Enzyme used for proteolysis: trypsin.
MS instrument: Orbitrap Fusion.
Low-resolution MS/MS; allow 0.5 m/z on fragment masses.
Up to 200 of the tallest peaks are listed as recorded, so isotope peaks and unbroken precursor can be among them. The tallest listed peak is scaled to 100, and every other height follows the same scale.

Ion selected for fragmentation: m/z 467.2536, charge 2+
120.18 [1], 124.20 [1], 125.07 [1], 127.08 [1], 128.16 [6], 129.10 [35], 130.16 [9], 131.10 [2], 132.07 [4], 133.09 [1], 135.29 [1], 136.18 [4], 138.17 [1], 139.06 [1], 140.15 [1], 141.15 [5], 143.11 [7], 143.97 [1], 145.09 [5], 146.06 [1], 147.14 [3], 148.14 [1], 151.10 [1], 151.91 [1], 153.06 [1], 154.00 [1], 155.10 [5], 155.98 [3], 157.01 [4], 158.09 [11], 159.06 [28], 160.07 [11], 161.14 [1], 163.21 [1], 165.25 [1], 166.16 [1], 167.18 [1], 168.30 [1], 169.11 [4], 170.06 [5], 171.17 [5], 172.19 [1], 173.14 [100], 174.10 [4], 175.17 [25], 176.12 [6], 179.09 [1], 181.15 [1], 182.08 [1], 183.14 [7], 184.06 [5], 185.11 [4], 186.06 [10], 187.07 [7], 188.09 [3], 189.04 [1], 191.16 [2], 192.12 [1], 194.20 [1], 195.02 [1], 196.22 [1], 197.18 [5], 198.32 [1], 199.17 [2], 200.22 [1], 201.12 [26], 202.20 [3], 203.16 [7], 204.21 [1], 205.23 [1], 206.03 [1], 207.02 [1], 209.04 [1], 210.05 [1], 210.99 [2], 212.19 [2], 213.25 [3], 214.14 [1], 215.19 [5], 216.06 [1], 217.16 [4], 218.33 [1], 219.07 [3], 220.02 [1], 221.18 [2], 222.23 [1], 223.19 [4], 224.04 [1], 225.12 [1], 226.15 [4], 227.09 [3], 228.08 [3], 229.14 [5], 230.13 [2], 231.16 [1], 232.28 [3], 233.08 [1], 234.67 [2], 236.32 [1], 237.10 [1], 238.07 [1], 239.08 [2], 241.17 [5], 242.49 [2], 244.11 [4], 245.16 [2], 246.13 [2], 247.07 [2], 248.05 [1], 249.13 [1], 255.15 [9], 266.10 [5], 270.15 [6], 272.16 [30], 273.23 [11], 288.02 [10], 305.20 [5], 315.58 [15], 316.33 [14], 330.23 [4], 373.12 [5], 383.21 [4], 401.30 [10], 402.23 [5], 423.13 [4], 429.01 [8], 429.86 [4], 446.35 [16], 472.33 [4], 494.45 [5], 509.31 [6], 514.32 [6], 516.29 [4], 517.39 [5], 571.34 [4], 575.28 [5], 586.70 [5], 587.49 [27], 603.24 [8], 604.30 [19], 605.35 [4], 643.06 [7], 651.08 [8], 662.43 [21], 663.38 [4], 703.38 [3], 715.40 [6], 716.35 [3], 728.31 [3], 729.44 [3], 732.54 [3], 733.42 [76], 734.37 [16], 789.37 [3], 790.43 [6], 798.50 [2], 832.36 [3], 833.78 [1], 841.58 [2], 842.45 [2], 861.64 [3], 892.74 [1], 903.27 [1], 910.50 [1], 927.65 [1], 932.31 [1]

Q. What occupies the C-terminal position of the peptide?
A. The residue is arginine (R).

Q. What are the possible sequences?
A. {"TVASEIASR": "98%"}

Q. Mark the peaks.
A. 175.17 -> y1 +R; 446.35 -> y4 +IAS; 575.28 -> y5 +E; 662.43 -> y6 +S; 733.42 -> y7 +A; 201.12 -> b2 +TV; 272.16 -> b3 +A; 158.09 -> y1-NH3; 715.40 -> y7-H2O; 183.14 -> b2-H2O; 255.15 -> b3-NH3; 173.14 -> a2; 663.38 -> y6 isotope; 734.37 -> y7 isotope

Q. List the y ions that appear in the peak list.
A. y1, y4, y5, y6 and y7.

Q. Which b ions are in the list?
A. b2 and b3.

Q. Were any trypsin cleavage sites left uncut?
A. No missed sites.